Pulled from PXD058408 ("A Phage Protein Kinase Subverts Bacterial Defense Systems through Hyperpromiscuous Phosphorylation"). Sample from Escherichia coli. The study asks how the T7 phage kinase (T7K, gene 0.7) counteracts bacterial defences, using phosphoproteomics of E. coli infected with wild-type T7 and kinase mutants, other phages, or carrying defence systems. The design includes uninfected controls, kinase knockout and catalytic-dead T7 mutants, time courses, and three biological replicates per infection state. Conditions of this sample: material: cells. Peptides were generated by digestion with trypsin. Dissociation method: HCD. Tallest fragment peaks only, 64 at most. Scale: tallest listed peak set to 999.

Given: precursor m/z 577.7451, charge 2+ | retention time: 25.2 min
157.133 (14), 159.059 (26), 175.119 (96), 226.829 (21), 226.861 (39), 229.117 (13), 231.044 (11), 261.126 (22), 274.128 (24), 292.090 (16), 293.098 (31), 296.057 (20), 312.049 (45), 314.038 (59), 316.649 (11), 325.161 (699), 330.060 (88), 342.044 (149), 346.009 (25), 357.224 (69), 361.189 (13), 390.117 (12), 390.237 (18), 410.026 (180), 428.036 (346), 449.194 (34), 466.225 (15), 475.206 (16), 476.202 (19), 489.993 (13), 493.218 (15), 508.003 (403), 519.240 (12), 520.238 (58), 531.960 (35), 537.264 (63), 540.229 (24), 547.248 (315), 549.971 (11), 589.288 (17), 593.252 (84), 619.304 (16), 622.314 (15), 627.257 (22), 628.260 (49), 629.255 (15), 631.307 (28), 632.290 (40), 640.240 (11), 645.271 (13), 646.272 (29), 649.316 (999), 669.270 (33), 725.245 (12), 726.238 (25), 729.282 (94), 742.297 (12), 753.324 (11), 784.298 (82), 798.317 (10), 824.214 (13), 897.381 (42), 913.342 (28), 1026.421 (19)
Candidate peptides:
* GALDC[Glutathione]SGVK: 0.35
Peak labels: 913.342: y6, 540.229: y8-H2O 2+, 1026.421: y7, 390.237: y4, 798.317: y5